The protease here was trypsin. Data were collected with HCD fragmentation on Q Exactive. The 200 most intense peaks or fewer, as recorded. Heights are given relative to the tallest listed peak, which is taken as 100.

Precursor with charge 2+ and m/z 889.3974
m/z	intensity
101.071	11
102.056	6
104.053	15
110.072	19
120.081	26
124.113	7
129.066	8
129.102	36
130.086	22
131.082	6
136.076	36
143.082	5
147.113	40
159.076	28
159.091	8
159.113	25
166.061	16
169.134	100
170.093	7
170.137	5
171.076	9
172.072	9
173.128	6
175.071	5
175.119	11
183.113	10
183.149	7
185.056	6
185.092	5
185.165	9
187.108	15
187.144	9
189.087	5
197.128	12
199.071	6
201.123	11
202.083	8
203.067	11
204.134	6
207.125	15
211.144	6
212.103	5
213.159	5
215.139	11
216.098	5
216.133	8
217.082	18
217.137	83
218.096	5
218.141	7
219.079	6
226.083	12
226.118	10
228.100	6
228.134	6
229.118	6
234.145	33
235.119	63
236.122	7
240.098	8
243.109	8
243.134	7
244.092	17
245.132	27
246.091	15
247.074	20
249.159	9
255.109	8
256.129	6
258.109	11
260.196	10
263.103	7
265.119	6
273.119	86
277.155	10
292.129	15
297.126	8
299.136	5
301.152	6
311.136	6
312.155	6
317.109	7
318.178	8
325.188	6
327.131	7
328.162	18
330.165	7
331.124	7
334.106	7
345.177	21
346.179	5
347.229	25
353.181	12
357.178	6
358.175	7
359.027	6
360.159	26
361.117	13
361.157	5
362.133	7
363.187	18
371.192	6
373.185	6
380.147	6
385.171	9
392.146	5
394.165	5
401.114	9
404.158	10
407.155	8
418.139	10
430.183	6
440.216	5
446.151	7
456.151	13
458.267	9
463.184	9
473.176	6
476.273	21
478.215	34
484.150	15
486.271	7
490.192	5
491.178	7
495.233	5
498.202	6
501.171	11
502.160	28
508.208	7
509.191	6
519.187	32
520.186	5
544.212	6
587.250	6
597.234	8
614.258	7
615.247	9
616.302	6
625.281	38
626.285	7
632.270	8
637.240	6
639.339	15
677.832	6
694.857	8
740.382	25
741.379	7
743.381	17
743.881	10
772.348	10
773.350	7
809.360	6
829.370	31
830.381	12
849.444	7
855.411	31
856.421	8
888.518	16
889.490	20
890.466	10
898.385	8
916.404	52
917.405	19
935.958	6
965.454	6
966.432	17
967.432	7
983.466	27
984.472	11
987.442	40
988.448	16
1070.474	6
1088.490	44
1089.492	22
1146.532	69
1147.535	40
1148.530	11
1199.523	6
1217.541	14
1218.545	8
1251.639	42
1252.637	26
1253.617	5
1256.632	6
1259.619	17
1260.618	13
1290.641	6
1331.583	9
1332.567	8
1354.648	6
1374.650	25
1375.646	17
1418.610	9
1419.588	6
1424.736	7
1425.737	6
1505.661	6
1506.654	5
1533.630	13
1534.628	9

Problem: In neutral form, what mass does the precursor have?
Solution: 1776.780 Da, the result of (m/z minus 1.00728) times 2.

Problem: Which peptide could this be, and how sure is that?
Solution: TGNMDIYQDTYESIK
Est. probability: 99%

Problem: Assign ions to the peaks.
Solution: 101.071 = immonium Q | 102.056 = immonium E | 104.053 = immonium M | 129.102 = y1-18 | 130.086 = y1-17 | 131.082 = a2 | 136.076 = immonium Y | 147.113 = y1 | 159.076 = b2 | 255.109 = b3-18 | 260.196 = y2 | 273.119 = b3 | 312.155 = int(ESI-18) | 330.165 = int(ESI) | 347.229 = y3 | 360.159 = int(MDI) | 361.117 = int(NMD) | 362.133 = int(DTY-18) | 380.147 = int(DTY) | 404.158 = b4 | 407.155 = int(YQD) | 418.139 = int(GNMD) | 458.267 = y4-18 | 476.273 = y4 | 501.171 = b5-18 | 502.160 = b5-17 | 508.208 = int(YQDT) | 509.191 = int(DTYE) | 519.187 = b5 | 520.186 = b5 M+1 | 614.258 = b6-18 | 615.247 = b6-17 | 632.270 = b6 | 639.339 = y5 | 740.382 = y6 | 741.379 = y6 M+1 | 855.411 = y7 | 856.421 = y7 M+1 | 965.454 = y8-18 | 966.432 = y8-17 | 967.432 = y8-17 M+1 | 983.466 = y8 | 984.472 = y8 M+1 | 1146.532 = y9 | 1147.535 = y9 M+1 | 1148.530 = y9 M+2 | 1259.619 = y10 | 1260.618 = y10 M+1 | 1374.650 = y11 | 1375.646 = y11 M+1

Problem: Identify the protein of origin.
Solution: CD2 antigen cytoplasmic tail-binding protein 2 homolog (holn1, Q9VKV5), residues 197 to 211.

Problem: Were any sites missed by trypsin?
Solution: None.

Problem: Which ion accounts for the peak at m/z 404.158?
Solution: Ion b4 is the peak at m/z 404.158: the first 4 residues (TGNM), charge 1+.

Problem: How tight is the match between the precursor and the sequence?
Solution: The deviation from the calculated m/z of 889.4011 is -4.2 ppm.